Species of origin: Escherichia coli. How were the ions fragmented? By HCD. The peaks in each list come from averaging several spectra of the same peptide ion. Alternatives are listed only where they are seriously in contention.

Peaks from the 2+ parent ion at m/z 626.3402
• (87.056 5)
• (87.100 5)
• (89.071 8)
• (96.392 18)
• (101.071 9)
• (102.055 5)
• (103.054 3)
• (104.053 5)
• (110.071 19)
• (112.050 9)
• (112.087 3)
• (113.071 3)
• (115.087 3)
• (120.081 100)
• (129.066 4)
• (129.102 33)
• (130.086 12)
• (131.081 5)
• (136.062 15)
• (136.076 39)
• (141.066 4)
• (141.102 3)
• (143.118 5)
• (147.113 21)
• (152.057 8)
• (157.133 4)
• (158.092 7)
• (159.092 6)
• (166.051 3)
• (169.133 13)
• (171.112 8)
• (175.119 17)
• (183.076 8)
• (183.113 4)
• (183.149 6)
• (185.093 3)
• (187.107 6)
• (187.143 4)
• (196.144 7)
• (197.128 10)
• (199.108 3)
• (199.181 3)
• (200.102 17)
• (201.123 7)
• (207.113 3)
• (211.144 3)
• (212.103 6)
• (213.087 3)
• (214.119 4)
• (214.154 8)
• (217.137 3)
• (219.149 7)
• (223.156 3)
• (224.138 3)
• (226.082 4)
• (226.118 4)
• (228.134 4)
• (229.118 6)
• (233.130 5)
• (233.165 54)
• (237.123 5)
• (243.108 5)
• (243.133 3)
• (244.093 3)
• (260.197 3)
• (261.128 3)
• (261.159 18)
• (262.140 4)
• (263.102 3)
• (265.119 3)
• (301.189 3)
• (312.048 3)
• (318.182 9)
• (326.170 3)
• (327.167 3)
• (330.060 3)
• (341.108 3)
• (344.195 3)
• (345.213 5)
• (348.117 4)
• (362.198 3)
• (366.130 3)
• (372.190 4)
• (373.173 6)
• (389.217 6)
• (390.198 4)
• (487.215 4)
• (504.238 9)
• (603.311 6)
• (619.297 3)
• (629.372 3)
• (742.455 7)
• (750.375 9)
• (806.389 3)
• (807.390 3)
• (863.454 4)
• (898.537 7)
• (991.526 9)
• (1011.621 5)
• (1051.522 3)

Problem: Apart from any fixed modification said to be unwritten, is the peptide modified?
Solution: Nope.

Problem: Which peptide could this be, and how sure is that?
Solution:
1) FIGALFVNQDK, 99%

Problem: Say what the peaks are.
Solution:
147.113  y1 +K
262.140  y2 +D
390.198  y3 +Q
504.238  y4 +N
603.311  y5 +V
750.375  y6 +F
863.454  y7 +L
991.526  y9 +GA
261.159  b2 +FI
318.182  b3 +G
389.217  b4 +A
129.102  y1-H2O
130.086  y1-NH3
372.190  y3-H2O
373.173  y3-NH3
487.215  y4-NH3
233.165  a2
87.056  immonium N
101.071  immonium Q
120.081  immonium F

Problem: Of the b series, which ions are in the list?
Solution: b2, b3 and b4.

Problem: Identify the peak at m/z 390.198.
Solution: m/z 390.198 = y3; the last 3 residues (QDK), charge 1+.

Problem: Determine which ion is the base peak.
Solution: Ion immonium F is the peak at m/z 120.081: the immonium ion of phenylalanine.

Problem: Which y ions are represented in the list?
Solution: y1, y2, y3, y4, y5, y6, y7 and y9.